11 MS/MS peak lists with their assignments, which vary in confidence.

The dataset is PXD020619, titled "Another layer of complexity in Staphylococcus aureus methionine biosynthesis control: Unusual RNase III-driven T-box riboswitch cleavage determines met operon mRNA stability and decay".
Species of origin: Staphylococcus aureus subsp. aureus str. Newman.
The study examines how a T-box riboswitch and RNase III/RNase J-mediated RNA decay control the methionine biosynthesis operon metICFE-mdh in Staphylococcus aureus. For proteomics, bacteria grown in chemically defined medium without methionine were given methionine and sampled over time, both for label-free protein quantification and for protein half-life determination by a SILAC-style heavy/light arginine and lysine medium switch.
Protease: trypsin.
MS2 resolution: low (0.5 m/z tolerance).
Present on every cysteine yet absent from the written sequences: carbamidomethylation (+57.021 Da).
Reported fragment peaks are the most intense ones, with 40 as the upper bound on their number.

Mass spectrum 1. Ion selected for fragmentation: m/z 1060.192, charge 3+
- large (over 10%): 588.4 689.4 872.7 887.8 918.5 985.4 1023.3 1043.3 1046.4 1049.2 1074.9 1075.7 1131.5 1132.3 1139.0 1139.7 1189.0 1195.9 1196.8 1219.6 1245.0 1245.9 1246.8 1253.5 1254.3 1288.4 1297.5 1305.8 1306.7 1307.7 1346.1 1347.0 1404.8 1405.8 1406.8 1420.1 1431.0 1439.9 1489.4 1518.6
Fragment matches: 1139.0 y20++; 1305.8 y12; 1346.1 y24++; 588.4 y6; 689.4 y7; 1131.5 b19++; 1074.9 y19++; 918.5 y9; 1404.8 y13
Candidate: INNFSVDLKPNQYQIVSYHNDTPGMVGK, very likely, 90%
Theoretical neutral mass: 3177.5553 Da | Intensity explained: 21%

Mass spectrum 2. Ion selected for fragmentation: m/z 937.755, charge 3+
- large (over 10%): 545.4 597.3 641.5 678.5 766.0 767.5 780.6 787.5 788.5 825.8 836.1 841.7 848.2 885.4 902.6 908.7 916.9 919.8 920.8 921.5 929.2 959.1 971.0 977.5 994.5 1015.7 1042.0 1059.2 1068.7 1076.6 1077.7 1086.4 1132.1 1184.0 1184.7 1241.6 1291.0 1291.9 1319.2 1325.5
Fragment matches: 1086.4 b21++; 641.5 y6; 1184.0 b23++; 1319.2 b26++; 678.5 b7
Candidate: STSVDTSSNQSSEDNSENSTIPVNGVR, toss-up, 60%

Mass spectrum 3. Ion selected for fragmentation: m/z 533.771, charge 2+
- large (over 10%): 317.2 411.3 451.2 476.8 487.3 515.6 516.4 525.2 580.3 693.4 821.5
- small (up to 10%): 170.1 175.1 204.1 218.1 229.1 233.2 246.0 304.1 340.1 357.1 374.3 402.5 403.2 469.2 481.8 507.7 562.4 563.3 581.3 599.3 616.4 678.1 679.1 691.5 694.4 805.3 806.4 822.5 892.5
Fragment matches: 525.2 prec-H2O++; 693.4 y5; 580.3 y4; 821.5 y6; 411.3 y6++; 476.8 y7++; 487.3 b4; 451.2 y3; 357.1 b3-NH3; 218.1 a2; 694.4 y5 iso1; 616.4 b5; 469.2 b4-H2O; 892.5 b7; 822.5 y6 iso1; 562.4 y4-H2O; 581.3 y4 iso1; 229.1 b2-NH3; 246.0 b2; 599.3 b5-NH3; 374.3 b3; 304.1 y2; 175.1 y1
Candidate: NMKLEFER, near certain, 99%
Theoretical neutral mass: 1065.5277 Da | Intensity explained: 80%

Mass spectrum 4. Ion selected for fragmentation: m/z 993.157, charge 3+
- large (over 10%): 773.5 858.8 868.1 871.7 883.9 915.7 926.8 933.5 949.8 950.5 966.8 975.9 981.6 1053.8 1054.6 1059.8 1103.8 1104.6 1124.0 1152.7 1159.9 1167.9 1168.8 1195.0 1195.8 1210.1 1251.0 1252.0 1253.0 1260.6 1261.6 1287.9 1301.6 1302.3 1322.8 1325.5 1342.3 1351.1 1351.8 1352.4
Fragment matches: 1351.1 b25++; 1301.6 b24++; 1252.0 b23++; 868.1 b24+++; 1103.8 y20++; 1260.6 y23++; 1195.0 b22++; 926.8 y25+++; 858.8 y16++; 1167.9 y21++; 966.8 b17++; 1124.0 b20++; 1059.8 b19++
Candidate: SLEEGQKVEFDIVEGDRGEQAANVVKM, near certain, 99%
Theoretical neutral mass: 2976.4499 Da | Intensity explained: 46%

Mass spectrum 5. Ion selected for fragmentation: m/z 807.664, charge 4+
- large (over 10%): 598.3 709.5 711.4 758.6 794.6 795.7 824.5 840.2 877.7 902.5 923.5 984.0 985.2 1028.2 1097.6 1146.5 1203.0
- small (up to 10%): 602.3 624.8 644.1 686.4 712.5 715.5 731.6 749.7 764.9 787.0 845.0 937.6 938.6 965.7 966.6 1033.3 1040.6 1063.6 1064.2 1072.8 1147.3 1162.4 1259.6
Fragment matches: 1028.2 b27+++; 840.2 b22+++; 923.5 b24+++; 877.7 y16++ or b23+++; 794.6 b13++; 711.4 y6; 598.3 y5; 1146.5 b20++; 1203.0 b21++; 824.5 y7; 1072.8 b19++; 1063.6 b19-H2O++; 937.6 y8; 712.5 y6 iso1; 938.6 y8 iso1; 624.8 b10++
Candidate: KLEHQDRIDIPELPEDAGSFLIIHQGEQ, near certain, 99%
Theoretical neutral mass: 3226.6259 Da | Intensity explained: 53%

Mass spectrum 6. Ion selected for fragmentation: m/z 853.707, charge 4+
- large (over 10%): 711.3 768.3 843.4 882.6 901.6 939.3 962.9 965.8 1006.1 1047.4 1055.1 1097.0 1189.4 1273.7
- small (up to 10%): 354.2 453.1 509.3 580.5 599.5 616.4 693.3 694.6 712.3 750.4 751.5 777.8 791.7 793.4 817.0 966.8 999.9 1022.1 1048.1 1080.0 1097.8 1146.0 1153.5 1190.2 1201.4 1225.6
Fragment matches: 901.6 y25+++; 1047.4 y18++; 939.3 y26+++; 882.6 b17++; 962.9 y27+++; 1097.0 y19++; 965.8 y17++; 1189.4 y21++; 768.3 b7; 711.3 b6; 693.3 b6-H2O; 793.4 y21+++; 750.4 b7-H2O; 817.0 y22+++; 712.3 b6 iso1; 509.3 b4-H2O
Candidate: SYFEALGVPAGQVYPIAYEKDAIELIADKIK, very likely, 90%
Theoretical neutral mass: 3410.8014 Da | Intensity explained: 69%

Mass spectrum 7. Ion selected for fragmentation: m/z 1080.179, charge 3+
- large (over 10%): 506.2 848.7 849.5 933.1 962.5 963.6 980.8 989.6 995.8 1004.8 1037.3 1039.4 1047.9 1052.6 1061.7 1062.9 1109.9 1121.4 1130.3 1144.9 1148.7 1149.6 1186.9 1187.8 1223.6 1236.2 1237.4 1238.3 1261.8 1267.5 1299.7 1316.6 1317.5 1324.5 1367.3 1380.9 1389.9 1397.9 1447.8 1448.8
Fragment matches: 1148.7 y10; 1316.6 b24++; 962.5 y8; 1187.8 y21++; 849.5 y7; 1397.9 y24++; 1324.5 y23++; 1061.7 y9; 1267.5 y22++; 963.6 y8 iso1; 1367.3 b25++; 989.6 b18++; 1261.8 y11; 933.1 b17++; 1149.6 y10 iso1; 1052.6 y18++; 506.2 y4; 1186.9 b22-H2O++; 1109.9 y19++
Candidate: AGNTTFLCGVNDDRVDEILSVINQTCGNR, near certain, 99%
Theoretical neutral mass: 3237.5143 Da | Intensity explained: 57%

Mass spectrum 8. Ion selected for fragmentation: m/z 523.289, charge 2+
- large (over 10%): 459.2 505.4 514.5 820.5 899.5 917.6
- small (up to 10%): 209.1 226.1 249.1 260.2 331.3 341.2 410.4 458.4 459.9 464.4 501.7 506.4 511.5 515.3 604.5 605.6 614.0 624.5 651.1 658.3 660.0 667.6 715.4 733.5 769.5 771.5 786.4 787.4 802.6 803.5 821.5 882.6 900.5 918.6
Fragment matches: 514.5 prec-H2O++; 917.6 y8; 459.2 y8++; 899.5 b8; 820.5 y7; 786.4 b7; 918.6 y8 iso1; 226.1 b2; 733.5 y6; 604.5 y5; 802.6 y7-H2O; 260.2 y2; 209.1 b2-NH3; 882.6 b8-NH3; 821.5 y7 iso1; 605.6 y5 iso1; 331.3 y3; 787.4 b7 iso1
Candidate: KPSECIALK, near certain, 99%
Theoretical neutral mass: 1044.5638 Da | Intensity explained: 77%

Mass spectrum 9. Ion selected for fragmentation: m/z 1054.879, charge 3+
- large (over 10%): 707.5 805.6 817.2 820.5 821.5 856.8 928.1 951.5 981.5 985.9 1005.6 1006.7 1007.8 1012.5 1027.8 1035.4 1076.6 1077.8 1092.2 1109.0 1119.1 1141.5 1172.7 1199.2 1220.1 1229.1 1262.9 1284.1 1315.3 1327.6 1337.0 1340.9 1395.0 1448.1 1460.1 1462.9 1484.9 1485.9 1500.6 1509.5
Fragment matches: 951.5 b18++; 1229.1 b24++; 707.5 y6; 1005.6 y9; 1076.6 y10; 820.5 y7; 1484.9 b14
Candidate: IEGSLEEVVKDADVFIGVSVANALSQDMVK, toss-up, 60%

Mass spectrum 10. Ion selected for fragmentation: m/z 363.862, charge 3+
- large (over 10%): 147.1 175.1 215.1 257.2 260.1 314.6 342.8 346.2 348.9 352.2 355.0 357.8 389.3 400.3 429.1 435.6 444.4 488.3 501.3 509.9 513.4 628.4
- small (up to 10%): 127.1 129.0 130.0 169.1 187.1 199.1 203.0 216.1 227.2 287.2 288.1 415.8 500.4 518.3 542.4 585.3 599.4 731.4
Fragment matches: 444.4 y7++; 509.9 y8++; 260.1 y2; 175.1 a2; 147.1 y1; 488.3 y4 or b4; 415.8 b7++; 129.0 y1-H2O; 203.0 b2
Candidate: AMRENEVIK, near certain, 99%
Theoretical neutral mass: 1088.5648 Da | Intensity explained: 31%

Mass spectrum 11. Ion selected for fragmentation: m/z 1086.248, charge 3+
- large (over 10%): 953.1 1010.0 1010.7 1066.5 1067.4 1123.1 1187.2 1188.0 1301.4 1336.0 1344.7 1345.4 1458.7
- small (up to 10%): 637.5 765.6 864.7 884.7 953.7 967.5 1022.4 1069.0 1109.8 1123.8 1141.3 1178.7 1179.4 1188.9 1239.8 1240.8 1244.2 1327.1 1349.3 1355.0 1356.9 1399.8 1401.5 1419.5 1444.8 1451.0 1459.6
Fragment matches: 1010.0 y18++; 1066.5 y19++; 1187.2 y21++; 1345.4 b25-H2O++; 1123.1 y20++; 1458.7 y26++; 864.7 y7; 1244.2 y22++; 1239.8 b11; 1451.0 b13; 884.7 b8; 1240.8 b11 iso1; 637.5 y5; 765.6 y6; 1109.8 b10-NH3
Candidate: LDLDISNIELINPATSELKAELVQSFVER, very likely, 90%
Theoretical neutral mass: 3255.7238 Da | Intensity explained: 40%